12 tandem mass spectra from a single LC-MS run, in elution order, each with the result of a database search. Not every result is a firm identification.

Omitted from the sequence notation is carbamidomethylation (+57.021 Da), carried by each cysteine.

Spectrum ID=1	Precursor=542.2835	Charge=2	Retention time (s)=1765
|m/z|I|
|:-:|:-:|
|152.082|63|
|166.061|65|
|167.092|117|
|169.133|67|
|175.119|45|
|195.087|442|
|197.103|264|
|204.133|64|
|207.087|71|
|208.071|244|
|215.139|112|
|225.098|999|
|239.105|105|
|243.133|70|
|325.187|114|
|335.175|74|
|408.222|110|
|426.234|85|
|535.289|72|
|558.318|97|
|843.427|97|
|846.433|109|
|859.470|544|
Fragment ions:
  197.103 a2
  204.133 y2
  207.087 b2-H2O
  225.098 b2
  325.187 int PVQ
  335.175 y3
  426.234 int PVQT
  535.289 y5
  859.470 y8
Top hit: SHPVQTVMGK, very likely
Intensity explained: 57%
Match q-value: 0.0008
Species: Pseudomonas aeruginosa

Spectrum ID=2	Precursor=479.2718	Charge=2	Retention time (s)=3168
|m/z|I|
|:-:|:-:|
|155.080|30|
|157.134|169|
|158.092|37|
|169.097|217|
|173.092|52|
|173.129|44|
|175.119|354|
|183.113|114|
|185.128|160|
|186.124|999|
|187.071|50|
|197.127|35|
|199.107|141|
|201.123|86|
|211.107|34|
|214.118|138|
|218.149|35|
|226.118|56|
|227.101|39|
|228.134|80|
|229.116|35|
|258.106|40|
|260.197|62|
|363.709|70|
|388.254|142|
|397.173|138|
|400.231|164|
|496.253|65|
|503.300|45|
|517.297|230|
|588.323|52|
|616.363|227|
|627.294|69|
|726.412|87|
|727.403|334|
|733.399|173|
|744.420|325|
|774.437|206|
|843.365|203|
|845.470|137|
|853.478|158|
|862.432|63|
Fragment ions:
  157.134 int AL-CO
  185.128 int AL
  186.124 a2
  187.071 int EG
  201.123 int VE-CO
  211.107 int VE-H2O
  214.118 b2
  228.134 int VQ
  229.116 int VE
  258.106 int EGA
  260.197 y2
  363.709 y7-H2O^2
  388.254 y4
  517.297 y5
  616.363 y6
  726.412 y7-H2O
  727.403 y7-NH3
  744.420 y7
Top hit: NVQVEGALK, near certain
Intensity explained: 55%
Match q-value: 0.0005
Species: Pseudomonas aeruginosa

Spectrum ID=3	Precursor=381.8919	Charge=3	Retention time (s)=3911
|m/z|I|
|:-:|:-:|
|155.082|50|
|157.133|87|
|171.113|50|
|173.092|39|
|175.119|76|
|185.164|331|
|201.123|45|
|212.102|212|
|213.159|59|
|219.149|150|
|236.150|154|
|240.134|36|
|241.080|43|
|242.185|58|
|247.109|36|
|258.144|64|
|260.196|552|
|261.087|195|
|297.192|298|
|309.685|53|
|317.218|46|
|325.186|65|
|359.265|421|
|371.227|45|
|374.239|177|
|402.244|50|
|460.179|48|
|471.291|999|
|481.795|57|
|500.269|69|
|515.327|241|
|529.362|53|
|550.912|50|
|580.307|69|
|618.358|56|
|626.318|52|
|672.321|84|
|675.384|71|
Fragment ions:
  242.185 b2
  260.196 y2
  359.265 y3
  371.227 b3
  500.269 b4
  529.362 y5
  672.321 b6
Top hit: LKEEDGIVLK, near certain
Intensity explained: 24%
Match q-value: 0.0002
Species: Pseudomonas aeruginosa

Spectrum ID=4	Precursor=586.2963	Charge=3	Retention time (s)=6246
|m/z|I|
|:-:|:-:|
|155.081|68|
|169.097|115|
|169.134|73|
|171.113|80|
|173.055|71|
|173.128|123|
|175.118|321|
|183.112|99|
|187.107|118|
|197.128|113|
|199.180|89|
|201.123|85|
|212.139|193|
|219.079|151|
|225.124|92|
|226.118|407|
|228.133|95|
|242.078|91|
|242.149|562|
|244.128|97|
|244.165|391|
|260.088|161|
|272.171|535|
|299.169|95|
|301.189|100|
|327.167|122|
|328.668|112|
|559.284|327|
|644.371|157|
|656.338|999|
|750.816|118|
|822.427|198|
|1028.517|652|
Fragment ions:
  155.081 int PG
  173.055 b2
  173.128 int SL-CO
  175.118 y1
  183.112 int SL-H2O
  201.123 int SL
  226.118 int PGA
  242.078 b3-H2O
  244.128 int DK
  260.088 b3
  272.171 y2
  328.668 y6^2
  559.284 y5
  656.338 y6
  1028.517 y10
Top hit: DGSLLDKPGAFPSAEPR, very likely
Intensity explained: 59%
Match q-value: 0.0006
Species: Pseudomonas aeruginosa

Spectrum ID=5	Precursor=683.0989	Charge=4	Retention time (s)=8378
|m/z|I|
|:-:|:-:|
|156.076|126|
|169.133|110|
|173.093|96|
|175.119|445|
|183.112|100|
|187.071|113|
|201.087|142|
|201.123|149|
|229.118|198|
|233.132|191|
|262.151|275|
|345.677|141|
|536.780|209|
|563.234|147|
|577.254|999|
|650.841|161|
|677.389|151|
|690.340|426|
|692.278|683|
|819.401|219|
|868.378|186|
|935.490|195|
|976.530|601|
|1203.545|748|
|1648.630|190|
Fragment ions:
  173.093 int TA
  175.119 y1
  187.071 int GE
  201.087 int EA
  201.123 a2
  229.118 b2
  262.151 y2
  345.677 y6^2
  577.254 y5
  690.340 y6
  1203.545 y11
Top hit: LDIPRPPSTAIDHLPSEAELGEESR, very likely
Intensity explained: 53%
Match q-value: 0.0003
Species: Pseudomonas aeruginosa

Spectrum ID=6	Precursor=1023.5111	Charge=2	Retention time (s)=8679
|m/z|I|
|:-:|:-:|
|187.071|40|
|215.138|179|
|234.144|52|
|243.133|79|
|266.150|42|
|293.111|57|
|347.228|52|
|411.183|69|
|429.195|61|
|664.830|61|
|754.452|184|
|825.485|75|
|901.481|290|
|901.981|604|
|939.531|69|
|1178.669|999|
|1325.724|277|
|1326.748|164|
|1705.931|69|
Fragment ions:
  187.071 int AD
  215.138 a2
  243.133 b2
  293.111 int YE
  411.183 b4-H2O
  429.195 b4
  754.452 y7
  825.485 y8
  939.531 y9
  1325.724 y13
Top hit: ELADYEFPAANAPIVQAAR, very likely
Intensity explained: 32%
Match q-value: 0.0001
Species: Pseudomonas aeruginosa

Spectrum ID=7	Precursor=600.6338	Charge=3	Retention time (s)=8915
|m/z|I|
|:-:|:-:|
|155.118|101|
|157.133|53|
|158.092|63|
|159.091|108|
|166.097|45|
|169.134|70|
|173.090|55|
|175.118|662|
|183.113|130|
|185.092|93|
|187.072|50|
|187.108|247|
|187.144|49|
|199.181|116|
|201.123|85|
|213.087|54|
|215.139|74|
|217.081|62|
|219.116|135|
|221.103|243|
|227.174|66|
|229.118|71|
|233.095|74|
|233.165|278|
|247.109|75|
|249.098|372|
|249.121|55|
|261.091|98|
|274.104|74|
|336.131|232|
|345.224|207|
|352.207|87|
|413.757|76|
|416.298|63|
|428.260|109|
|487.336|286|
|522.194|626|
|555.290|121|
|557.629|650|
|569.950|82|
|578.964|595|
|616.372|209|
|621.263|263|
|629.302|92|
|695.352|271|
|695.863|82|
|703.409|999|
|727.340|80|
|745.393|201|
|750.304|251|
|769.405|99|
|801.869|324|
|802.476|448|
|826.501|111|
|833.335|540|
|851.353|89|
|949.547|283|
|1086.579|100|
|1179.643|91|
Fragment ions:
  158.092 y1-NH3
  175.118 y1
  187.072 int AD
  187.108 int VS
  201.123 int VE-CO
  217.081 int SE
  221.103 a2
  229.118 int VE
  249.098 b2
  249.121 int TF
  274.104 int SAD
  336.131 b3
  352.207 y6^2
  416.298 y3
  487.336 y4
  522.194 b5
  616.372 y5
  621.263 b6
  703.409 y6
  750.304 b7
  802.476 y7
  833.335 b8-H2O
  851.353 b8
  949.547 y8
  1179.643 y10
Top hit: (pyro)-QHSADVETFVSEAIKR, near certain
Intensity explained: 57%
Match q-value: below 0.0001
Species: Pseudomonas aeruginosa

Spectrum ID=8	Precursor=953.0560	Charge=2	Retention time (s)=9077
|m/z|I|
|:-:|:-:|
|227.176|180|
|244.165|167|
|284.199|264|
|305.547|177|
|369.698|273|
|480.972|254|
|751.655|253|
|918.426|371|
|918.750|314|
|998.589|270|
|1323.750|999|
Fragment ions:
  227.176 b2
  244.165 y2
  284.199 b3
  998.589 y9
  1323.750 y12
Top hit: LLGVQAPEVPSLESLKPK, very likely
Intensity explained: 53%
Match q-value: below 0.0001
Species: Pseudomonas aeruginosa

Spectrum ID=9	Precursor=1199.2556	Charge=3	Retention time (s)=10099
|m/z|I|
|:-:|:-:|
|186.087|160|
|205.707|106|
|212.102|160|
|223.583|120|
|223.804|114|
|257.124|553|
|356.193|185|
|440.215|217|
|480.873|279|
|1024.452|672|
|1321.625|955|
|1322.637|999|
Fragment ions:
  186.087 b2
  212.102 int NP
  257.124 b3
  356.193 b4
  440.215 int PNLD
  1024.452 y9
  1321.625 y12
  1322.637 y12 iso1
Top hit: NAAVLAQAQVFHLDGSVNPNLDPSLPQSYAGMDR, toss-up

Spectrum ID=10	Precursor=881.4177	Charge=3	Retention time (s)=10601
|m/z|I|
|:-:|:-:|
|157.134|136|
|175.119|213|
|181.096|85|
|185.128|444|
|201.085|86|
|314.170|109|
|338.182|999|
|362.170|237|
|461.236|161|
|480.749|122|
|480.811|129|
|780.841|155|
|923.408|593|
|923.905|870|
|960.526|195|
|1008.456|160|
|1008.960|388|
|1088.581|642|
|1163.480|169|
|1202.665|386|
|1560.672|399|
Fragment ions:
  157.134 a2
  175.119 y1
  185.128 b2
  201.085 int AE
  338.182 y2
  780.841 y12^2
  923.408 y15^2
  923.905 y15^2 iso1
  1008.456 y17^2
  1560.672 y12
Top hit: LAAEELGLPTSPYHFADTFEDYR, very likely
Intensity explained: 61%
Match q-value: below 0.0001
Species: Pseudomonas aeruginosa

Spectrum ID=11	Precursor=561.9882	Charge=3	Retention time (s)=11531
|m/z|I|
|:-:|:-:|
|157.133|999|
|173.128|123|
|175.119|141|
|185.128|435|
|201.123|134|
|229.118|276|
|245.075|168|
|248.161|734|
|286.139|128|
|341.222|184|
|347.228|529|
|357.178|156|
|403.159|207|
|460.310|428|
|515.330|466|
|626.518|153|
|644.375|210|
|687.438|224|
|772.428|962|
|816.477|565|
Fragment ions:
  157.133 a2
  173.128 int VT-CO
  185.128 b2
  201.123 int VT
  229.118 int LD
  245.075 int DE
  248.161 y2
  286.139 int GVE
  347.228 y3
  357.178 int ENL
  460.310 y4
  687.438 y6
  816.477 y7
Top hit: ALLDELGGVENLLVTK, very likely
Intensity explained: 68%
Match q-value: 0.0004
Species: Pseudomonas aeruginosa

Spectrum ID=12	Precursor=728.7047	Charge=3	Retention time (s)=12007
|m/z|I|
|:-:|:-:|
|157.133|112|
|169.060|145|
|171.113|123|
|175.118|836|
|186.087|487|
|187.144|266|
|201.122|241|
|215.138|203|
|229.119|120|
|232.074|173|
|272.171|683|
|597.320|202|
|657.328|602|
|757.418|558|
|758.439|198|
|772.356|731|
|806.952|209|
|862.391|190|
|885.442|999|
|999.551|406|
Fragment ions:
  169.060 b2-NH3
  175.118 y1
  186.087 b2
  187.144 int TL-CO
  201.122 int LD-CO
  215.138 int TL
  229.119 int LD
  232.074 int CA
  272.171 y2
  657.328 y5
  772.356 y6
  885.442 y7
Top hit: ANLDVVETLCAILDQEQPR, very likely
Intensity explained: 73%
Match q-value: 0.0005
Species: Pseudomonas aeruginosa

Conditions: The sample was taken from Pseudomonas aeruginosa PAO1. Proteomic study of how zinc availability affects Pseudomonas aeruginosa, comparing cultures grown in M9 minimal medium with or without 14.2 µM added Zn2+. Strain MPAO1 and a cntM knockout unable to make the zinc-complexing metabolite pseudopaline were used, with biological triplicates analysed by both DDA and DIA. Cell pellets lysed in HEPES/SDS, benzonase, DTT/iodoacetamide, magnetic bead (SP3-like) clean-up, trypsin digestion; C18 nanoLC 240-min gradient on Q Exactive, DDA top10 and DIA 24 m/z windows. Recorded for this sample: material: cells; medium: M9 minimal medium; time: 16 h (mid-log phase). Enzyme: trypsin. Measured on Q Exactive.